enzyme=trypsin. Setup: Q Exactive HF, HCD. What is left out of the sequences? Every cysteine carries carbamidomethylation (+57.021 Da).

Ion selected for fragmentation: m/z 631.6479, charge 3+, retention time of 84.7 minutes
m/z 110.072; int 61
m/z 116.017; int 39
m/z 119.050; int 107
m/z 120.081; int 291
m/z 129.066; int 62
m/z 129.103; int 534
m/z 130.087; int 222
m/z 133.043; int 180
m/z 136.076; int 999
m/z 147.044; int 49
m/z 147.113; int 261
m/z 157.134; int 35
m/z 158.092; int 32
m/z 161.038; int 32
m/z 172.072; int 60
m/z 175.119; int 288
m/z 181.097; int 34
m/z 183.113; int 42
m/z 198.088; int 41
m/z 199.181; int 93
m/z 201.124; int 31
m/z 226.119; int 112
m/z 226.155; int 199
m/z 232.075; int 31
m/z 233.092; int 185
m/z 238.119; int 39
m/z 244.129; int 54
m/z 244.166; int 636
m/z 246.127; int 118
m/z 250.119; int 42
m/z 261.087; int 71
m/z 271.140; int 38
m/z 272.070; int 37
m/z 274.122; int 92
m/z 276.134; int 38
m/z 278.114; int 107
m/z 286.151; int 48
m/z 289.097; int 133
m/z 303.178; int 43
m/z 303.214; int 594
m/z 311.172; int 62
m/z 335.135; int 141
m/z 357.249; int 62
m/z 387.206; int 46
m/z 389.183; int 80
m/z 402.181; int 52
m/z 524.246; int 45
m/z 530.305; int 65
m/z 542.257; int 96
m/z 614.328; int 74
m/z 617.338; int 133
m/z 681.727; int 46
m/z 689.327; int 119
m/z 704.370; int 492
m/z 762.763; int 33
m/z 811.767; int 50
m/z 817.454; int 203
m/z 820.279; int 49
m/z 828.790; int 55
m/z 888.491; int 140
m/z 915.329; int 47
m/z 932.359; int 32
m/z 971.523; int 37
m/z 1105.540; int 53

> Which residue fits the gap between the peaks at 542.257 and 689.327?
The match is phenylalanine (F): gap 147.070, residue mass 147.068.

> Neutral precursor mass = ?
In daltons, 1891.922, from (m/z − 1.00728) × 3.

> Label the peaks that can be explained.
120.081 is imm. F, 133.043 is imm. C(cam), 158.092 is y(1)-17, 175.119 is y(1), 238.119 is b(3)-18, 286.151 is y(2)-17, 289.097 is int(GCA), 303.178 is y(2), 402.181 is int(GCAL), 524.246 is b(6)-18, 530.305 is y(4), 542.257 is b(6), 617.338 is y(5), 689.327 is b(7), 704.370 is y(6), 817.454 is y(7), 888.491 is y(8), 1105.540 is y(10)

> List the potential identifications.
PSATQGFVGCALSSNIQR, probability 0.99

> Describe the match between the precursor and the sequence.
Error +0.4 ppm vs. calculated m/z 631.6476.

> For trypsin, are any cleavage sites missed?
No missed sites.

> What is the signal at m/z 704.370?
m/z 704.370: y(6), the last 6 residues (SSNIQR), charge 1+.

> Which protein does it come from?
Selenium-binding protein 2 (Selenbp2, Q63836), residues 259 to 276; number of other genes with the same peptide: 1.